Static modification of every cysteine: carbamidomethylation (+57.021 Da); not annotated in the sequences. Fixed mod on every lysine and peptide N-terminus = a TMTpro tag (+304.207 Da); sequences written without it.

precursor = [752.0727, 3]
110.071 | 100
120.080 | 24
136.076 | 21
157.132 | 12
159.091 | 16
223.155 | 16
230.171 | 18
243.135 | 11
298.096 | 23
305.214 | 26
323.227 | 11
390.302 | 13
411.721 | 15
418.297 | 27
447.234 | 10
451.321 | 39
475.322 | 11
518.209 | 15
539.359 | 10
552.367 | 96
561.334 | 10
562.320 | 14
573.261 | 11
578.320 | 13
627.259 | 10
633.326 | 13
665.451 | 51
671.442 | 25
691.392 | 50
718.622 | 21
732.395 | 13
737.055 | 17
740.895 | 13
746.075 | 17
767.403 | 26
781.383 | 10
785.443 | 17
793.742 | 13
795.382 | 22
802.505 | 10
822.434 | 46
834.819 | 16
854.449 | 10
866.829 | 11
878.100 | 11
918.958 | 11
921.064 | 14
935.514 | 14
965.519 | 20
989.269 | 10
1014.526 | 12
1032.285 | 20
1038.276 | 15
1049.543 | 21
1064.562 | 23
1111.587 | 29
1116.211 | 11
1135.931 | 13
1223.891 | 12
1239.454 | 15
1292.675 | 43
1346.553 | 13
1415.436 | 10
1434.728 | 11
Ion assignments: 451.321 is y1 +K, 552.367 is y2 +T, 665.451 is y3 +I, 802.505 is y4 +H, 918.958 is y13++, 418.297 is b1 +I, 475.322 is b2 +G, 691.392 is b4 +TD, 822.434 is b5 +M, 935.514 is b6 +L, 1064.562 is b7 +E, 1292.675 is b9 +LD, 795.382 is b11++ +CH, 390.302 is a1, 746.075 is parent-H2O+++, 243.135 is internal LE, 298.096 is internal CH, 110.071 is imm. H, 305.214 is tag ion
Interpretation: IGTDMLELDCHITK - 0.99
Mods: only the fixed ones | Error: -1.4 ppm | Share of listed intensity explained: 49% | Backbone bonds with an ion: 11 of 13 | Protein: Lysophospholipase D GDPD1 (GDPD1, Q8N9F7) | Position in protein: 66-79

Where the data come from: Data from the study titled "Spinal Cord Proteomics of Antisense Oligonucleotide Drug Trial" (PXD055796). The sample was taken from Homo sapiens. Recorded for this sample: run type: fraction series; material: spinal cord tissue; extract: high-pH reversed-phase peptide fraction; fraction: 86. Peptides were produced with trypsin as the protease. Mass spectrometer Orbitrap Astral, fragmentation HCD.